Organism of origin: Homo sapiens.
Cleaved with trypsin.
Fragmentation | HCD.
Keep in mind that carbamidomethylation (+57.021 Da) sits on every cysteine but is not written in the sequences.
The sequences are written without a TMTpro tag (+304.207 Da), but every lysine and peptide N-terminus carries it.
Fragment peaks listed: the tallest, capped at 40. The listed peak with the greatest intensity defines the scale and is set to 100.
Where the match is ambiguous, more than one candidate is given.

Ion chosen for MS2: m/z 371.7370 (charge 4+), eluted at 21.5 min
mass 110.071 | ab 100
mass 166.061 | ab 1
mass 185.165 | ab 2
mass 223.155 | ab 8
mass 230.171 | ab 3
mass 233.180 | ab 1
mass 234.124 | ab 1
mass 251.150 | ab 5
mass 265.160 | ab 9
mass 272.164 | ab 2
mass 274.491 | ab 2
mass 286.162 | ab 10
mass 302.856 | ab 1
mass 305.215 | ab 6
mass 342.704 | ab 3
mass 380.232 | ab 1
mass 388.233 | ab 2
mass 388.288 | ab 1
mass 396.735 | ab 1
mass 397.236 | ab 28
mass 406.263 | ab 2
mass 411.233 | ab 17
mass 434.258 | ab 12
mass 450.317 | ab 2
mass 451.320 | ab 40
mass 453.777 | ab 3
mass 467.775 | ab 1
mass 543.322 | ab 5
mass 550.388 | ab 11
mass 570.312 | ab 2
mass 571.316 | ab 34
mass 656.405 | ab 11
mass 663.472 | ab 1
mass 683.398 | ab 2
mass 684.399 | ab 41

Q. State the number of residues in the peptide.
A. 7 residues in total.

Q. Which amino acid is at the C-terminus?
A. K, lysine.

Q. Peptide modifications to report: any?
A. No modifications to list.

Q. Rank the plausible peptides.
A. EHLHIVK
Reliability: confident

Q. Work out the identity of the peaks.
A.
ion	m/z
y1	451.320
y2	550.388
y3	663.472
b1	434.258
b2	571.316
b2++	286.162
b3	684.399
b3++	342.704
b4++	411.233
b4+++	274.491
b5++	467.775
a1	406.263
a2	543.322
a3	656.405
int. HL-CO	223.155
int. HL	251.150
imm. H	110.071
intact tag	305.215

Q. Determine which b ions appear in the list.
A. b1, b2, b3, b4 and b5.